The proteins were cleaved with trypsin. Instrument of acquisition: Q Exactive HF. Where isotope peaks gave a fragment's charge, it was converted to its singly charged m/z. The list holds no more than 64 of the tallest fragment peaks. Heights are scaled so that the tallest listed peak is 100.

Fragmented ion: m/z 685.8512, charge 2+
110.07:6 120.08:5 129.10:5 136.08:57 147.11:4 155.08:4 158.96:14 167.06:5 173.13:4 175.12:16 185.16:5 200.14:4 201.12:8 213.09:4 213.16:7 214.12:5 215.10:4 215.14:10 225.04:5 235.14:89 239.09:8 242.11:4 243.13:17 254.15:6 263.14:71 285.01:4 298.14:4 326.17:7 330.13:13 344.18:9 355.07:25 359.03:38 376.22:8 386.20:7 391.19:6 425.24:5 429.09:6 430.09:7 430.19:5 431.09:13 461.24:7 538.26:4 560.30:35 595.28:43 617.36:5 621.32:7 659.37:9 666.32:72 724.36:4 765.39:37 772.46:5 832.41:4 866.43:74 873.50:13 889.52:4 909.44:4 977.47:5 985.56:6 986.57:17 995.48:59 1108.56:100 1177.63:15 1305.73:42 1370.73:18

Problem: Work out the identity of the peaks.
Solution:
ion	m/z
y1	175.12
y3	391.19
y4	538.26
y5	595.28
y6	666.32
y7	765.39
y8	866.43
y9	995.48
y10	1108.56
b2	263.14
b3	376.22
y9-H2O	977.47
a2	235.14
int TV-CO	173.13
int VL-CO	185.16
int TV	201.12
int VL	213.16
int LE-CO	215.14
int LE	243.13
int LET-H2O	326.17
int LET	344.18
imm F	120.08
imm Y	136.08

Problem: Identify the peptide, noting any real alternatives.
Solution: YVLETVAGFSER (confident)

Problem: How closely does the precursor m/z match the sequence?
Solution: m/z (calc) = 685.8512; error = 0.0 ppm.

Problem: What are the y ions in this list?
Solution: y1, y3, y4, y5, y6, y7, y8, y9 and y10.

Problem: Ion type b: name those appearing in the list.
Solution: b2 and b3.